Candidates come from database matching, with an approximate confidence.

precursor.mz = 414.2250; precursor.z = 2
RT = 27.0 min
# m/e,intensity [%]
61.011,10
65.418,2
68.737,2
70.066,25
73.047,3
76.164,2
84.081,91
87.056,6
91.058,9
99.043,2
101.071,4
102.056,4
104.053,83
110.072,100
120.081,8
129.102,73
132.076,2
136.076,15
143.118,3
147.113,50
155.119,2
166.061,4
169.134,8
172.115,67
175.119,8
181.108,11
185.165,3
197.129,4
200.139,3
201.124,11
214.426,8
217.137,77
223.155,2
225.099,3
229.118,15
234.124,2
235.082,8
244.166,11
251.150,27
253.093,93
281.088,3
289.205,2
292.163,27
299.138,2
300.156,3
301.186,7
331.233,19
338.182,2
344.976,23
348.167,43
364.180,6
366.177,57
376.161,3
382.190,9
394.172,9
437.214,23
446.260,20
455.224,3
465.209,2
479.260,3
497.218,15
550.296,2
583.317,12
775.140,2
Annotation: 147.113 -> y1 +K, 331.233 -> y3 +LA, 446.260 -> y4 +D, 583.317 -> y5 +H, 292.163 -> y5 2+, 382.190 -> b3 +MLH, 497.218 -> b4 +D, 129.102 -> y1-H2O, 200.139 -> y2-H2O, 201.124 -> y2-NH3, 364.180 -> b3-H2O, 217.137 -> a2, 300.156 -> DLA internal, 366.177 -> LHD internal, 437.214 -> HDLA internal, 479.260 -> LHDL internal, 84.081 -> K-NH3 immonium, 104.053 -> M immonium, 110.072 -> H immonium
Best match: MLHDLAK [fair]

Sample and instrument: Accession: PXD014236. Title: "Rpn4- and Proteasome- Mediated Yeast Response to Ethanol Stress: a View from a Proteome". Species of origin: Saccharomyces cerevisiae. Sample conditions: medium: YPD. Proteolytic enzyme: trypsin. The experiment used Q Exactive HF as its mass spectrometer.